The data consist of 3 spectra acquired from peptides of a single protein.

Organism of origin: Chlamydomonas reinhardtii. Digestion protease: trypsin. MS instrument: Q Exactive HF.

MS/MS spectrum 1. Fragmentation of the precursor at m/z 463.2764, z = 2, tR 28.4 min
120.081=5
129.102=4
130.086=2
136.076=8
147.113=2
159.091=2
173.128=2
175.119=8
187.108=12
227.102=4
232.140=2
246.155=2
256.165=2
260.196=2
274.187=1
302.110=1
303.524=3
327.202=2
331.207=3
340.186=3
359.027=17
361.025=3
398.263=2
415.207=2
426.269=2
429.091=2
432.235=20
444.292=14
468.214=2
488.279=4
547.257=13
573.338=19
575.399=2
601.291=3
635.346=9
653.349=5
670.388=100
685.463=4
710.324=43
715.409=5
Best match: AALPELVGR [99%]
Explained peaks:
120.081=5 = ?
129.102=4 = ?
130.086=2 = ?
136.076=8 = ?
147.113=2 = ?
159.091=2 = ?
173.128=2 = ?
175.119=8 = y1
187.108=12 = ?
227.102=4 = internal PE
232.140=2 = y2
246.155=2 = ?
256.165=2 = b3
260.196=2 = ?
274.187=1 = ?
302.110=1 = ?
303.524=3 = ?
327.202=2 = ?
331.207=3 = y3
340.186=3 = internal LPE
359.027=17 = ?
361.025=3 = ?
398.263=2 = ?
415.207=2 = ?
426.269=2 = ?
429.091=2 = ?
432.235=20 = ?
444.292=14 = y4
468.214=2 = ?
488.279=4 = ?
547.257=13 = ?
573.338=19 = y5
575.399=2 = ?
601.291=3 = ?
635.346=9 = ?
653.349=5 = ?
670.388=100 = y6
685.463=4 = ?
710.324=43 = ?
715.409=5 = ?

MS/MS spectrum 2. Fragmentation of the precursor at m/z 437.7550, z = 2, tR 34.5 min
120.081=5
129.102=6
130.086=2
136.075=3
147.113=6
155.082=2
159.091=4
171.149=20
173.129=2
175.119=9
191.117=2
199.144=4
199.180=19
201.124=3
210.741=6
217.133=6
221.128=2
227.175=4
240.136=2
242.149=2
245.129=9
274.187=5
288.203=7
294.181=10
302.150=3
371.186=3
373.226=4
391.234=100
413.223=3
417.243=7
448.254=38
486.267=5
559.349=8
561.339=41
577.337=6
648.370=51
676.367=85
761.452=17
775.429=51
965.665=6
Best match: VVDLGPFK [99%]
Explained peaks:
120.081=5 = immonium F
129.102=6 = y1-H2O
130.086=2 = y1-NH3
136.075=3 = ?
147.113=6 = y1
155.082=2 = internal GP
159.091=4 = ?
171.149=20 = a2
173.129=2 = ?
175.119=9 = ?
191.117=2 = ?
199.144=4 = b2
199.180=19 = ?
201.124=3 = ?
210.741=6 = ?
217.133=6 = internal PF-CO
221.128=2 = ?
227.175=4 = ?
240.136=2 = ?
242.149=2 = ?
245.129=9 = internal PF
274.187=5 = ?
288.203=7 = ?
294.181=10 = y2
302.150=3 = internal GPF
371.186=3 = ?
373.226=4 = y3-H2O
391.234=100 = y3
413.223=3 = ?
417.243=7 = ?
448.254=38 = y4
486.267=5 = ?
559.349=8 = ?
561.339=41 = y5
577.337=6 = ?
648.370=51 = ?
676.367=85 = y6
761.452=17 = ?
775.429=51 = y7
965.665=6 = ?

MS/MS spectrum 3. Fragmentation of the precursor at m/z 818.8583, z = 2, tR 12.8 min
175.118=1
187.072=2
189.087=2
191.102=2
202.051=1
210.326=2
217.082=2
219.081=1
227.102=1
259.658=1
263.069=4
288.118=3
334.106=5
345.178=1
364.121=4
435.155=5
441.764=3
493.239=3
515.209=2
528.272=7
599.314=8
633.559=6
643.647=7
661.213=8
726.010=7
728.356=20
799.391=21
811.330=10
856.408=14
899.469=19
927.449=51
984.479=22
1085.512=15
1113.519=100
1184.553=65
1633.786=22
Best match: ERLEAEAGAGEAM[+15.9949]DTA [99%]
Explained peaks:
175.118=1 = ?
187.072=2 = internal GE
189.087=2 = internal DT-CO
191.102=2 = y2
202.051=1 = ?
210.326=2 = ?
217.082=2 = internal DT
219.081=1 = internal AM[+15.9949]
227.102=1 = ?
259.658=1 = ?
263.069=4 = internal M[+15.9949]D
288.118=3 = y3-H2O
334.106=5 = internal AM[+15.9949]D
345.178=1 = ?
364.121=4 = ?
435.155=5 = y4-H2O
441.764=3 = ?
493.239=3 = ?
515.209=2 = ?
528.272=7 = b4
599.314=8 = b5
633.559=6 = ?
643.647=7 = ?
661.213=8 = ?
726.010=7 = ?
728.356=20 = b6
799.391=21 = b7
811.330=10 = ?
856.408=14 = b8
899.469=19 = ?
927.449=51 = b9
984.479=22 = b10
1085.512=15 = ?
1113.519=100 = b11
1184.553=65 = b12
1633.786=22 = ?

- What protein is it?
  TATA-binding protein interacting (TIP20) domain-containing protein (CHLRE_03g177053v5, A0A2K3DXH4).

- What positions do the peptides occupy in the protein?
  AALPELVGR (406-414), VVDLGPFK (1174-1181), ERLEAEAGAGEAMDTA (1328-1343).

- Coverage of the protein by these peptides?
  The peptides cover 33 of the 1343 residues, i.e. 2%.